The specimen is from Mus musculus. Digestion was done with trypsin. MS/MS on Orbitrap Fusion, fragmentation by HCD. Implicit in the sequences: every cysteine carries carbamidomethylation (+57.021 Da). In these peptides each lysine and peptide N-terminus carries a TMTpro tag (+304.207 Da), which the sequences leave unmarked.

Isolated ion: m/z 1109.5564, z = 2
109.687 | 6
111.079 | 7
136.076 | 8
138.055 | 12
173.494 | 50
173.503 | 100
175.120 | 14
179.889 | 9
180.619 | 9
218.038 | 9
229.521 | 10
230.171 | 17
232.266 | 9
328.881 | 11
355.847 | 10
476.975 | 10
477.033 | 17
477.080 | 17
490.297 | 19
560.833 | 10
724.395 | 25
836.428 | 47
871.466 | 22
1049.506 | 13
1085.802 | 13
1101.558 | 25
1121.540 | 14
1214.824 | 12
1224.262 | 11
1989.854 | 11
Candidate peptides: {"GQSFFVEAPDSPATAAYR": 0.90}
Modified residues: only the fixed ones
Chemical formula: C94[13C]7H149N23[15N]2O31
Calculated mass: 2217.1027 Da
Explained intensity: 25%
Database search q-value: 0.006
Protein match: Cytosolic Fe-S cluster assembly factor NUBP1 (Nubp1, Q9R060)
Taxon: Mus musculus
Measured neutral mass: 2217.098 Da
Order taken from the database: G1-Q2, S3-F4, V6-D10, S11-Y17
Ion assignments:
ion	m/z
y8	836.428
b4	724.395
b5	871.466
b2	490.297
y1	175.120
Y immonium	136.076